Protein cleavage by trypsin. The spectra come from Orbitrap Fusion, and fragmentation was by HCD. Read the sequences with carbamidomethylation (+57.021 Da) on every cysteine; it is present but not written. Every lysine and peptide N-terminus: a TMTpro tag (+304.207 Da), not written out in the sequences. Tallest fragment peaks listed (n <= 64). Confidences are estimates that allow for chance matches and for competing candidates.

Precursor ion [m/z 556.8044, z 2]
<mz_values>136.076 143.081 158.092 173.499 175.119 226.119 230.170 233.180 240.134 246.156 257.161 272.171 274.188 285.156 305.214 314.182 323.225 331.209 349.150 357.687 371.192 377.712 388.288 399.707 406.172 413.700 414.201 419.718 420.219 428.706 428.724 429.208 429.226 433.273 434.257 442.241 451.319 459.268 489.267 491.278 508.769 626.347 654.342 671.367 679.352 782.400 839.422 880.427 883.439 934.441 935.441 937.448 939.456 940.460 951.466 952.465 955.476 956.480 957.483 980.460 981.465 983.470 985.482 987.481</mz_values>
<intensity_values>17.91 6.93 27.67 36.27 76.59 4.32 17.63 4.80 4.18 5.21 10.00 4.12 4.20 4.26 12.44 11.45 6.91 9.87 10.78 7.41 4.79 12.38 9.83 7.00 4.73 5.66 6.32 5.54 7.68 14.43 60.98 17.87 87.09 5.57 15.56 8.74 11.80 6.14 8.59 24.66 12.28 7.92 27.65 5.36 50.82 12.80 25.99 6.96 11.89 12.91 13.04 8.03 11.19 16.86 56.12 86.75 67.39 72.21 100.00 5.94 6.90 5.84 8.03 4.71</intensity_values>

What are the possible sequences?
EGYQGVR
Match probability: 99%
Also possible: n/a

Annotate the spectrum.
175.119 = y1 | 679.352 = y6 | 158.092 = y1-NH3 | 654.342 = b3 | 839.422 = b5 | 491.278 = b2 | 136.076 = immonium Y | 434.257 = b1 | 782.400 = b4 | 305.214 = intact tag | 314.182 = y3-NH3 | 349.150 = internal GYQ | 257.161 = y2-NH3 | 331.209 = y3 | 442.241 = y4-NH3 | 626.347 = a3 | 459.268 = y4 | 406.172 = internal GYQG | 285.156 = internal QGV | 274.188 = y2

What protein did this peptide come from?
Neuregulin 3 (Nrg3, A0A8I5Y1H8), residues 328 to 334.

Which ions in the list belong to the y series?
y1, y2, y3, y4 and y6.

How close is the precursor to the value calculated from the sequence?
Expected m/z 556.8046; deviation -0.4 ppm.